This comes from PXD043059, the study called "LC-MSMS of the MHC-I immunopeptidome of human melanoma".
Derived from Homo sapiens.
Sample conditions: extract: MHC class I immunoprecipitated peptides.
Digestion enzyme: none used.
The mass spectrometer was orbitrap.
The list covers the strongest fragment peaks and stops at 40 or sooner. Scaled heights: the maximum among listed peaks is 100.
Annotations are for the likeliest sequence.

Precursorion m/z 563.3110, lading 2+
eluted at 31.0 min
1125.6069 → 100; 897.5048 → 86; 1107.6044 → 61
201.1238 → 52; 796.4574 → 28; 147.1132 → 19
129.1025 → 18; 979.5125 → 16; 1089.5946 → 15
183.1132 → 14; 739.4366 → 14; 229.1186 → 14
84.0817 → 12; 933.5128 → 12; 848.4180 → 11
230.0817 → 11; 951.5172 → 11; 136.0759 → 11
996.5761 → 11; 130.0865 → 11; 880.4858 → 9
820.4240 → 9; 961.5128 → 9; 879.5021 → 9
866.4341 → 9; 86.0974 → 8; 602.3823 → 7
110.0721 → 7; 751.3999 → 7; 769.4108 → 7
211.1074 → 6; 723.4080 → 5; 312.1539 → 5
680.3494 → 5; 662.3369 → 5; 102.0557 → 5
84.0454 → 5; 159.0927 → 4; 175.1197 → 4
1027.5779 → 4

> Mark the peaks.
84.0454 imm E-H2O, 84.0817 imm K-NH3, 86.0974 imm L/I, 102.0557 a1, 110.0721 imm H, 129.1025 y1-H2O, 130.0865 y1-NH3, 147.1132 y1, 159.0927 imm W, 201.1238 a2, 211.1074 b2-H2O, 229.1186 b2, 312.1539 b3-H2O, 602.3823 y4, 662.3369 b6-H2O, 680.3494 b6, 739.4366 y5, 796.4574 y6, 848.4180 b7-H2O, 866.4341 b7, 879.5021 y7-H2O, 880.4858 y7-NH3, 897.5048 y7, 951.5172 a8, 979.5125 b8, 996.5761 y8

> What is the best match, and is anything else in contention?
  EVTGHRWLK (confidence 99%)

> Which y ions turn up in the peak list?
y1, y4, y5, y6, y7 and y8.

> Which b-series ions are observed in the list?
b2, b6, b7 and b8.